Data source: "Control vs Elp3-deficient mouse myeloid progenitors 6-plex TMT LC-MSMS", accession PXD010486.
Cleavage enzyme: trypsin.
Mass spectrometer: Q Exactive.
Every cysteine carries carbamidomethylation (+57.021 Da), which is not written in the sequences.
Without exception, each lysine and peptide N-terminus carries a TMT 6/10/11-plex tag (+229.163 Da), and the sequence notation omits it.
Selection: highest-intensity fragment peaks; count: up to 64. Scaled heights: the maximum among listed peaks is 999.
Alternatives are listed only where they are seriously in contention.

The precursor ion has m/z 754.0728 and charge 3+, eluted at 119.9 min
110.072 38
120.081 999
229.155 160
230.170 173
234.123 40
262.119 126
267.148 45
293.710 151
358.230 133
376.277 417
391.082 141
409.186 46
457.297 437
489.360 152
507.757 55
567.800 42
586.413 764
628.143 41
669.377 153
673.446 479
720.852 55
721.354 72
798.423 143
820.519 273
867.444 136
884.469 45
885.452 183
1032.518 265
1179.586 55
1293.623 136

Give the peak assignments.
376.277  y1 +K
489.360  y2 +L
586.413  y3 +P
293.710  y3++
673.446  y4 +S
820.519  y5 +F
358.230  b1 +Q
457.297  b2 +V
669.377  b4 +PN(deam)
798.423  b5 +E
885.452  b6 +S
1032.518  b7 +F
1179.586  b8 +F
1293.623  b9 +N
867.444  b6-H2O
234.123  internal FN-CO
262.119  internal FN
409.186  internal FFN
120.081  immonium F
230.170  whole tag

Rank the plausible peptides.
QVPN(deam)ESFFNFFSPLK (prob. 98%)

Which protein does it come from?
Nucleosome assembly protein 1-like 4 (Nap1l4, Q78ZA7), residues 283 to 297.

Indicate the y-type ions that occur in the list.
y1, y2, y3, y4 and y5.

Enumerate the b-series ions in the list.
b1, b2, b4, b5, b6, b7, b8 and b9.